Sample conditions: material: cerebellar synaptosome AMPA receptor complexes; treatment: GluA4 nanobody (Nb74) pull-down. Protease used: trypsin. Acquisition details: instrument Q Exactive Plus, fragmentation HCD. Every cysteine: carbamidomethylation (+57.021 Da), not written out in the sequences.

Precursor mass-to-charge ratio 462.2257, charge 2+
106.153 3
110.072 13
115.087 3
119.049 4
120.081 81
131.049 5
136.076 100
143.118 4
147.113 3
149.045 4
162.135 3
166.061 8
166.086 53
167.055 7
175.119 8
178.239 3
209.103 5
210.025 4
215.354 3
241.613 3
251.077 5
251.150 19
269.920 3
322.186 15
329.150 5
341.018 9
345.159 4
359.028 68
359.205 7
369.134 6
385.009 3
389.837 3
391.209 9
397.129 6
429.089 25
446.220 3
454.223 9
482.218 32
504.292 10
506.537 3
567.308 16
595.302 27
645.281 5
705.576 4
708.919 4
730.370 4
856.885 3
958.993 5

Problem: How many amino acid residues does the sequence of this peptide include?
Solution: The peptide is 7 residues long.

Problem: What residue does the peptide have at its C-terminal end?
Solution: The residue is phenylalanine (F).

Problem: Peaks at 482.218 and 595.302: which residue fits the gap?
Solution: Here the gap is 113.084, a match for leucine or isoleucine (L/I) with its residue mass of 113.084.

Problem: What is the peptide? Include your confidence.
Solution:
1) IHACLYF | 95%

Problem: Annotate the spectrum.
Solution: 110.072 is Imm-H, 120.081 is Imm-F, 136.076 is Imm-Y, 166.086 is y(1), 209.103 is HA internal, 241.613 is b(4) 2+, 251.150 is b(2), 322.186 is b(3), 329.150 is y(2), 345.159 is ACL internal, 369.134 is HAC internal, 454.223 is a(4), 482.218 is b(4), 567.308 is a(5), 595.302 is b(5)